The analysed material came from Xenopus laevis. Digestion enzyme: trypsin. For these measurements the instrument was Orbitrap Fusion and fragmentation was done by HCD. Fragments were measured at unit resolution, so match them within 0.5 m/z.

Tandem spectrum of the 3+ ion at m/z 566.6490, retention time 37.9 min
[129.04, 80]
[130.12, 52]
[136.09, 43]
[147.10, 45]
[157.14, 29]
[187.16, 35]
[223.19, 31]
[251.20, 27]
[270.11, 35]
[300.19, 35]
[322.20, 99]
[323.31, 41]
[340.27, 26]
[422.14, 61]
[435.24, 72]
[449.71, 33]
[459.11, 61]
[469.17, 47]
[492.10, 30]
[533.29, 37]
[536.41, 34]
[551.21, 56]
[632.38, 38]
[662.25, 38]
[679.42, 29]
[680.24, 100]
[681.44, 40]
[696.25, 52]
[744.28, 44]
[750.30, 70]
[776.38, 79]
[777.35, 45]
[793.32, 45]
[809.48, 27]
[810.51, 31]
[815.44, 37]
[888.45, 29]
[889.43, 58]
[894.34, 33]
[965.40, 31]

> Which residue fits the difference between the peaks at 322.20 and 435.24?
The interval measures 113.04 and matches leucine or isoleucine (L/I), residue mass 113.08.

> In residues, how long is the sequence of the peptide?
Its length is 15 residues.

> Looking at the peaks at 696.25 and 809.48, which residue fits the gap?
The spacing of 113.23 matches leucine or isoleucine (L/I), whose residue mass is 113.08.

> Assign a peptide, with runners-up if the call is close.
1. LAHIPDEIIQVGHQK: confident

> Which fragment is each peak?
129.04 y1-18
147.10 y1
157.14 a2
322.20 b3
422.14 y11^3
435.24 b4
469.17 y4
632.38 y11^2
679.42 y6-17
696.25 y6
776.38 b7 or b14^2
793.32 y14^2
809.48 y7
889.43 b8

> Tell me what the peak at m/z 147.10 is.
The signal at m/z 147.10 is annotated y1: the last residue (K), charge 1+.

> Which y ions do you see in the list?
y1, y4, y6, y7, y11 and y14.

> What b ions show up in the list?
b3, b4 and b8.